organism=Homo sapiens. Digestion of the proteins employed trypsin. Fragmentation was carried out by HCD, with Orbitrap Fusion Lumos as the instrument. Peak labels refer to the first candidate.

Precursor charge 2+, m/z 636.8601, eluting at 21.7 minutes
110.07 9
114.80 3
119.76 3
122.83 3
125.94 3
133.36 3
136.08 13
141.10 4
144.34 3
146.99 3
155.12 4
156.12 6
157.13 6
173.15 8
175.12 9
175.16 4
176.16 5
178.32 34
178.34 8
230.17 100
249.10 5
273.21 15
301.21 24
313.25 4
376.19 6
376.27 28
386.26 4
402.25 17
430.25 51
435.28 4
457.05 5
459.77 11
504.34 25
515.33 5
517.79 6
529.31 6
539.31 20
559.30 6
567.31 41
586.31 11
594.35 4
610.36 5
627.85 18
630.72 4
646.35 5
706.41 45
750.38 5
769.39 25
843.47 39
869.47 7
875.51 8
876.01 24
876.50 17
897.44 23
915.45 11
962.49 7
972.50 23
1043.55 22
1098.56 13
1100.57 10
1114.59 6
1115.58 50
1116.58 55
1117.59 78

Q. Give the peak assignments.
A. tag ion = 230.17, b2+ = 430.25, y4+ = 706.41, b3+ = 567.31, y5+ = 843.47, y1+ = 376.27, b5+ = 769.39, y2+ = 504.34, b1+ = 301.21, y6+ = 972.50, b6+ = 897.44, a3+ = 539.31, precursor-H2O++ = 627.85, a2+ = 402.25, a1+ = 273.21, imm. H = 110.07, b5-H2O++ = 376.19

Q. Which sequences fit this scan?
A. [+229.1629]-AEHAMQK[+229.1629] (prob. 0.98)

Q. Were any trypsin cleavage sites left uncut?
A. No missed cleavages.

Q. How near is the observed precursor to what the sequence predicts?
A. Error -0.4 ppm vs. calculated m/z 636.8604.